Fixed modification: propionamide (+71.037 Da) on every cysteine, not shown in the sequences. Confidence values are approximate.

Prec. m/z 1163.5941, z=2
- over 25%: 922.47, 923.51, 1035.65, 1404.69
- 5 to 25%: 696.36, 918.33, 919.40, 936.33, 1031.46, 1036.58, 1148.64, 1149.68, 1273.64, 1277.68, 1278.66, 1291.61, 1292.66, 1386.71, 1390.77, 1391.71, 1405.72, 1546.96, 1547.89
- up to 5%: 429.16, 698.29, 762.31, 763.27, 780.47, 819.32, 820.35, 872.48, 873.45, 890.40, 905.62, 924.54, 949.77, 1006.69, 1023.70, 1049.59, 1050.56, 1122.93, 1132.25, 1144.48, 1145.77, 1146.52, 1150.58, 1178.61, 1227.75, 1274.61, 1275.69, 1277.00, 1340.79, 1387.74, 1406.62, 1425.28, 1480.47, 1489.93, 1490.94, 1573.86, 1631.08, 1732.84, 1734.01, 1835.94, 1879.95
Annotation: 429.16 (b4-H2O) | 696.36 (y6) | 762.31 (b7-H2O) | 780.47 (b7) | 819.32 (b8-H2O) | 918.33 (b9-H2O) | 922.47 (y8) | 923.51 (y8 13C) | 936.33 (b9) | 1031.46 (b10-H2O) | 1035.65 (y9) | 1036.58 (y9 13C) | 1049.59 (b10) | 1050.56 (b10 13C) | 1148.64 (y10) | 1149.68 (y10 13C) | 1178.61 (b11) | 1273.64 (b12-H2O) | 1277.68 (y11) | 1278.66 (y11 13C) | 1291.61 (b12) | 1292.66 (b12 13C) | 1386.71 (b13-H2O) | 1387.74 (b13-H2O 13C) | 1390.77 (y12) | 1391.71 (y12 13C) | 1404.69 (b13) | 1405.72 (b13 13C) | 1489.93 (y13) | 1490.94 (y13 13C) | 1546.96 (y14) | 1547.89 (y14 13C) | 1732.84 (y16) | 1734.01 (y16 13C) | 1879.95 (y17)
Rank 1: EGLM(ox)FGEGVLEILPEGFGFLR, 0.99
Elemental formula: C108H164N24O31S
Calculated mass: 2325.1715 Da
Share of listed intensity explained: 85%
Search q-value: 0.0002
Measured neutral mass: 2325.174 Da
Residues the ladder does not order: E1-M4, G6-E7, P14-E15, G16-R21

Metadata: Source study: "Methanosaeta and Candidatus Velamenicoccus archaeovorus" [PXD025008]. The proteins underwent trypsin digestion. For these measurements the instrument was LTQ Orbitrap Velos and fragmentation was done by CID. Expect fragment mass errors of up to 0.5 m/z.